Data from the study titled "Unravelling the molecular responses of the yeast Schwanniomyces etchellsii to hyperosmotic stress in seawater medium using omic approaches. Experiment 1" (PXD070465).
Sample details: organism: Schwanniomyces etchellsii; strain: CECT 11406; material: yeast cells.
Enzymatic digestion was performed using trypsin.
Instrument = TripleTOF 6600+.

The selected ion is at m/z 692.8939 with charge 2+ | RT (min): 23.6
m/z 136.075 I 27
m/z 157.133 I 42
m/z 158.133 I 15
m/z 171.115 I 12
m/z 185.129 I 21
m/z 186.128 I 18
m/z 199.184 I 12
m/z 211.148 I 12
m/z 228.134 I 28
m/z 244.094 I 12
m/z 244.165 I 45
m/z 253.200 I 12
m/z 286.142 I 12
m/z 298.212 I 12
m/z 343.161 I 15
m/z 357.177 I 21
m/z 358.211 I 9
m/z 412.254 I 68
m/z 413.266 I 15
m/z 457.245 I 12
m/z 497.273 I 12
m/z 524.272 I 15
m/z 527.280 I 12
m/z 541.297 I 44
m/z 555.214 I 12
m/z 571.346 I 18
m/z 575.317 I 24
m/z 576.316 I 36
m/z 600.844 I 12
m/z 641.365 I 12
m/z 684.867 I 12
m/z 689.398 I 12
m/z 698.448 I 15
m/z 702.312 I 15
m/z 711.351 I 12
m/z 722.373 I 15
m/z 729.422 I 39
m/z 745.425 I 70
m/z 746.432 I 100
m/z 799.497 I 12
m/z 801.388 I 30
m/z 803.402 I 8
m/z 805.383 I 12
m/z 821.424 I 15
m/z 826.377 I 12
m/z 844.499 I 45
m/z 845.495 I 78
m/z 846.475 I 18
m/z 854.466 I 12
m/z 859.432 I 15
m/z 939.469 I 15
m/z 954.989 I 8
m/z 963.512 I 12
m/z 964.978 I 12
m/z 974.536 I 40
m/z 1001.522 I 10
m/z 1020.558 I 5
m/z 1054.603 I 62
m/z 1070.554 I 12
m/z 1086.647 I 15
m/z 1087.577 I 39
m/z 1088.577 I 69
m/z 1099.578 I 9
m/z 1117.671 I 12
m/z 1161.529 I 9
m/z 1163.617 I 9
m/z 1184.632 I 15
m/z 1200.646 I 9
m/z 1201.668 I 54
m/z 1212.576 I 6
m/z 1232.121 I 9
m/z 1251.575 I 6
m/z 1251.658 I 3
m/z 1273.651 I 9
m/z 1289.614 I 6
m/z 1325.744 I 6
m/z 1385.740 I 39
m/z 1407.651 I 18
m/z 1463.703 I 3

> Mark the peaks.
| m/z | ion |
|---|---|
| 244.165 | y2 |
| 575.317 | y5 |
| 745.425 | y7 |
| 844.499 | y8 |
| 1087.577 | y10 |
| 185.129 | b2 |
| 298.212 | b3 |
| 412.254 | b4 |
| 541.297 | b5 |
| 1070.554 | y10-NH3 |
| 524.272 | b5-NH3 |
| 157.133 | a2 |
| 286.142 | int EVG |
| 343.161 | int NEV |
| 357.177 | int LNE |
| 136.075 | immonium Y |

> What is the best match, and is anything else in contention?
AILNEVGIYPAPK
Conf.: 0.99

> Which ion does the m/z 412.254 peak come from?
Ion: b4. m/z: 412.254. Corresponds to the first 4 residues (AILN), charge 1+.

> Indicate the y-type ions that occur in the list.
y2, y5, y7, y8 and y10.

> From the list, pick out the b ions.
b2, b3, b4 and b5.